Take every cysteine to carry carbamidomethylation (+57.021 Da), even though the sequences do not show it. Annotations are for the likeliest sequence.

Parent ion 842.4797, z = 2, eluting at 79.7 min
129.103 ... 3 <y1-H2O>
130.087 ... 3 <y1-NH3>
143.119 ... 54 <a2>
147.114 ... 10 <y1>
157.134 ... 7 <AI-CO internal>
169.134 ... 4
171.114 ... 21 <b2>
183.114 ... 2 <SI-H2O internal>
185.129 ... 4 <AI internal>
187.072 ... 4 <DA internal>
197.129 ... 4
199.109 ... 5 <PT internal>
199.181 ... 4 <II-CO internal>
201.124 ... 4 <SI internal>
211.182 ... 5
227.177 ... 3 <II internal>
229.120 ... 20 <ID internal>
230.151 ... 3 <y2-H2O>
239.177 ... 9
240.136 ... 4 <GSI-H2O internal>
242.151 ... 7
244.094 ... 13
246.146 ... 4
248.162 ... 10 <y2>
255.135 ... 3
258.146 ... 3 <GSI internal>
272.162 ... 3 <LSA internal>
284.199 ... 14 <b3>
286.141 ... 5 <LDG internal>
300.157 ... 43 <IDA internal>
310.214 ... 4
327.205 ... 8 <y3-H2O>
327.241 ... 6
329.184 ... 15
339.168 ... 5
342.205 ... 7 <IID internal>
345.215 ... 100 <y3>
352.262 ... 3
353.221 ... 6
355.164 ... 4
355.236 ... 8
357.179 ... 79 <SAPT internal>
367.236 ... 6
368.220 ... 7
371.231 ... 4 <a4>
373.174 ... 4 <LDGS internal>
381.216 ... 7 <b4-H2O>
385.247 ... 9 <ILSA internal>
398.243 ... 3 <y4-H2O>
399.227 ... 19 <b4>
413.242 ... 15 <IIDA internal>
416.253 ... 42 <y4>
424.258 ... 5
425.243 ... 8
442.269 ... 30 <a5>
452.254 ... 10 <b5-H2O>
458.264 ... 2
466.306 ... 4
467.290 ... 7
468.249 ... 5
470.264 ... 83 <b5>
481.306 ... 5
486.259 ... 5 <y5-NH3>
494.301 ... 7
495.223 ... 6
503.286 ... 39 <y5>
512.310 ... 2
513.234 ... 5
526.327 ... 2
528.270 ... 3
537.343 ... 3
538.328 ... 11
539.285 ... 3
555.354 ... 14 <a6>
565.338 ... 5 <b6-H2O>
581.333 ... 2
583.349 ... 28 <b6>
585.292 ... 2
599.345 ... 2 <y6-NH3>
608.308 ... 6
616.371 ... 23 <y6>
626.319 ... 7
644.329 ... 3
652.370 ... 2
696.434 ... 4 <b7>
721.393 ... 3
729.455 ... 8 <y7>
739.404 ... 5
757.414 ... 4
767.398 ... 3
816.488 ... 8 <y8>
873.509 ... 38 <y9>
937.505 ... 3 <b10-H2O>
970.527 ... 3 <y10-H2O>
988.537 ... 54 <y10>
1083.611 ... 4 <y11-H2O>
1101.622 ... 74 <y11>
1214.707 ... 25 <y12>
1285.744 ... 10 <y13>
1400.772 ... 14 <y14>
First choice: GIIDAILDGSILSAPTK 0.99
Modified residues: none; Explained intensity: 82%; Backbone bonds with an ion: 15 of 16; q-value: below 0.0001; Measured neutral mass: 1682.945 Da

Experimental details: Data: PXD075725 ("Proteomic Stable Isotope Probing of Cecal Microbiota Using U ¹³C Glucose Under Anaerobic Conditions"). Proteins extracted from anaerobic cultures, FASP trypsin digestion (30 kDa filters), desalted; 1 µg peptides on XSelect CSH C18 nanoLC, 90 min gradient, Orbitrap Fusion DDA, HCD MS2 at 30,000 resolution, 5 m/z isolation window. Sample details: organism: mouse cecal microbiota; treatment: 100% U-13C glucose labelling; medium: deoxygenated M9 medium with 0.3 g/L sodium thioglycolate; setting: anaerobic incubation. Digestion enzyme: trypsin. Instrument and fragmentation method: Orbitrap Fusion Lumos, HCD.